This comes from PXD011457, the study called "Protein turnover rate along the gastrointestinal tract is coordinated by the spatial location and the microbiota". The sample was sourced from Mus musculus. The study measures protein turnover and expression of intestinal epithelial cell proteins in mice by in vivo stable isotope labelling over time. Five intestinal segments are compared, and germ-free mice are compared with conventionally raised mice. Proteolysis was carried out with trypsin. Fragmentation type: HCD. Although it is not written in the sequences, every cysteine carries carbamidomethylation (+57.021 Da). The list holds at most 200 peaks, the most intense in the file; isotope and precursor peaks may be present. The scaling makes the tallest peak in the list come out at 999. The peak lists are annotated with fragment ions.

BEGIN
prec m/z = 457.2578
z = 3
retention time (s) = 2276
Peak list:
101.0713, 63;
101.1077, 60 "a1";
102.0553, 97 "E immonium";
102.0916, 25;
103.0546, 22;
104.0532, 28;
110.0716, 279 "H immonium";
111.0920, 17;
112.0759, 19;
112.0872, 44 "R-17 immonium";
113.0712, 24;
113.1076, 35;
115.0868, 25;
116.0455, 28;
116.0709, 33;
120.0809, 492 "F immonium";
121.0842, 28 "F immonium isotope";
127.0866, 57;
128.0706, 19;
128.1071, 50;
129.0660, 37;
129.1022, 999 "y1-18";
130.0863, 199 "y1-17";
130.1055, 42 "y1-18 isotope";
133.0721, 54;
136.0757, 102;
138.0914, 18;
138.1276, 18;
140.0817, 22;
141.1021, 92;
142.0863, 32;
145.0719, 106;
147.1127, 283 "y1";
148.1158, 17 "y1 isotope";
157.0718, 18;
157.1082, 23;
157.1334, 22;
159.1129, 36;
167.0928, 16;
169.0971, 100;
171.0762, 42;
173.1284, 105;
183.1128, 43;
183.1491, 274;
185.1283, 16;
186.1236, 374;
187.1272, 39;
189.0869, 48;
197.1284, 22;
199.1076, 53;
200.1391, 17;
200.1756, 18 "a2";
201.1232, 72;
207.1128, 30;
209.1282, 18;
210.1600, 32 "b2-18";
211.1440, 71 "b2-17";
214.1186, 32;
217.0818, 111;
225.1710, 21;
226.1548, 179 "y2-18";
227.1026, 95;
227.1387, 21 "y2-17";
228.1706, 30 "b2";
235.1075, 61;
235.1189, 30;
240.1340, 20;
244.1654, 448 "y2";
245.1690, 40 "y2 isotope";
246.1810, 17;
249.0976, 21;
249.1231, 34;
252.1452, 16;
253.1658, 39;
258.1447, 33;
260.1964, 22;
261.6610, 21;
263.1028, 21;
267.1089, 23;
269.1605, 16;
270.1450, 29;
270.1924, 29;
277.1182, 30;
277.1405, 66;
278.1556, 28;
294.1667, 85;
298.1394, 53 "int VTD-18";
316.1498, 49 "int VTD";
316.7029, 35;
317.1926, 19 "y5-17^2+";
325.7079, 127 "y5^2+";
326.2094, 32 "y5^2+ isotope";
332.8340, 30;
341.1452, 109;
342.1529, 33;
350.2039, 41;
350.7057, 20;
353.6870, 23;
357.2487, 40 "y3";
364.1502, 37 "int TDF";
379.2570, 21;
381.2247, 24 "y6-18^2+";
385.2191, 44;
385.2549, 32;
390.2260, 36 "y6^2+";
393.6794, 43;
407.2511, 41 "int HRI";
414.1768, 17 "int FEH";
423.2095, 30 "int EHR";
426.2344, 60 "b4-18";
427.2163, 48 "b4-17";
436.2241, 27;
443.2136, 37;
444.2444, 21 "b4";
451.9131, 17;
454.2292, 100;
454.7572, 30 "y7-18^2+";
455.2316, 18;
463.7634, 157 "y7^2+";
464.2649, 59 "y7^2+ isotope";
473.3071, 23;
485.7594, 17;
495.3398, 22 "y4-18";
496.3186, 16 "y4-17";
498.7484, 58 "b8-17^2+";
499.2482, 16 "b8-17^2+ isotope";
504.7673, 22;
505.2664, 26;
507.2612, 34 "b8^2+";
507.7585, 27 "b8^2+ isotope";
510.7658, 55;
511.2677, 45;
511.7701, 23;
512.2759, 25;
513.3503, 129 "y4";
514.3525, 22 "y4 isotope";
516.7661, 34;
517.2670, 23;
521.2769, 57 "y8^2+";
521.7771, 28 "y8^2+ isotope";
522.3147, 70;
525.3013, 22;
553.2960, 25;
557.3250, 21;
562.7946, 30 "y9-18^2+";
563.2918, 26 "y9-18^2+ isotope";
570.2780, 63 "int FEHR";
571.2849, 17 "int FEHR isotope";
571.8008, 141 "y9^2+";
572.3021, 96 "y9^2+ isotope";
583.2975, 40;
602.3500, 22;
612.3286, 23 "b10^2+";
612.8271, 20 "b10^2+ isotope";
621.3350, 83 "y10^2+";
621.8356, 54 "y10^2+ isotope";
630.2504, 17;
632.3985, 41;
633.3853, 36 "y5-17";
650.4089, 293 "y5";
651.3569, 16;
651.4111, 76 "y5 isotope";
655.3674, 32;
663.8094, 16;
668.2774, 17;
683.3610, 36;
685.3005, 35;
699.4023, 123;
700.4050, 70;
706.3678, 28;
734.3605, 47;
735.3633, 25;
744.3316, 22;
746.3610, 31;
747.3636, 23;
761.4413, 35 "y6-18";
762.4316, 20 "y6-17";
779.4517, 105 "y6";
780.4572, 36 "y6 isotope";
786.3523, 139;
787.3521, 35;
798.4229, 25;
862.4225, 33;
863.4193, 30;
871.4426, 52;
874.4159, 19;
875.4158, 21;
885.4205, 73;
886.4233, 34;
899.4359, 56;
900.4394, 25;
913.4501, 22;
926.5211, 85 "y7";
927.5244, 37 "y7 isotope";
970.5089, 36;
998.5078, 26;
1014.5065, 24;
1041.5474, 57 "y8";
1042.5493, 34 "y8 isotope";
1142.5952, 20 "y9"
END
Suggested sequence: KVTDFEHRIPK
Confidence in the match: 0.99
Monoisotopic mass: 1368.7514 Da
Bond coverage: 10 of 10
Protein: ATP-dependent 6-phosphofructokinase, platelet type (Pfkp, Q9WUA3)
Species: Mus musculus
Neutral mass: 1368.752 Da